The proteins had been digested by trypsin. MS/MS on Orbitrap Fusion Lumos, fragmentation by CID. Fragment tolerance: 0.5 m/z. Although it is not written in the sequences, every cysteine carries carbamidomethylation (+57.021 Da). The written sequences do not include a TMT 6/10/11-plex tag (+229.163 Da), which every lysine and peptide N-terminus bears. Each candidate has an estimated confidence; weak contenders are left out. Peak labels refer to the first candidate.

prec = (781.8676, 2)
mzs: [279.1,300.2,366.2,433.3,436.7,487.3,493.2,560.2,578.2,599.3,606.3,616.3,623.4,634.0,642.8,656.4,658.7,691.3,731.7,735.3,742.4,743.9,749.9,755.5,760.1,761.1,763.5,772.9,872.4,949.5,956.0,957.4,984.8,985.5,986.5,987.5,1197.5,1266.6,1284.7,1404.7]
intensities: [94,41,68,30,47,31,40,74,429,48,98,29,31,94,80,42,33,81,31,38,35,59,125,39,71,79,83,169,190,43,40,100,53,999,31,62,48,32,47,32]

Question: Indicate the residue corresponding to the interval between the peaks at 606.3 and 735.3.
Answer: For a gap of 129.0, the match is glutamate (E), with residue mass 129.0.

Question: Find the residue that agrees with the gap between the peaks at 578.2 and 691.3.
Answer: For a gap of 113.1, the match is leucine or isoleucine (L/I), with residue mass 113.1.

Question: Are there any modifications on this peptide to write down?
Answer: No, there is none to report.

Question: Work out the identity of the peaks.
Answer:
| m/z | ion |
|---|---|
| 279.1 | y2 +PY |
| 366.2 | y3 +S |
| 578.2 | y5 +PD |
| 691.3 | y6 +I |
| 957.4 | y8 +EH |
| 606.3 | b3 +FND |
| 735.3 | b4 +E |
| 872.4 | b5 +H |
| 436.7 | b5²⁺ |
| 985.5 | b6 +I |
| 493.2 | b6²⁺ |
| 1197.5 | b8 +PD |
| 599.3 | b8²⁺ |
| 1284.7 | b9 +S |
| 642.8 | b9²⁺ |
| 560.2 | y5-H2O |
| 1266.6 | b9-H2O |
| 634.0 | b9-H2O²⁺ |
| 772.9 | p-H2O²⁺ |
| 986.5 | b6+i |

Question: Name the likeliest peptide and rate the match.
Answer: FNDEHIPDSPY
Chance of being right: 99%
Not ruled out: none

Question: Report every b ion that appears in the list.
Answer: b3, b4, b5, b6, b8 and b9.

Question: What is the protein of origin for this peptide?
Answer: Filamin B (Flnb, A0A0G2JXT8), residues 2266 to 2276.

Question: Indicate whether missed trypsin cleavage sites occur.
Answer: None.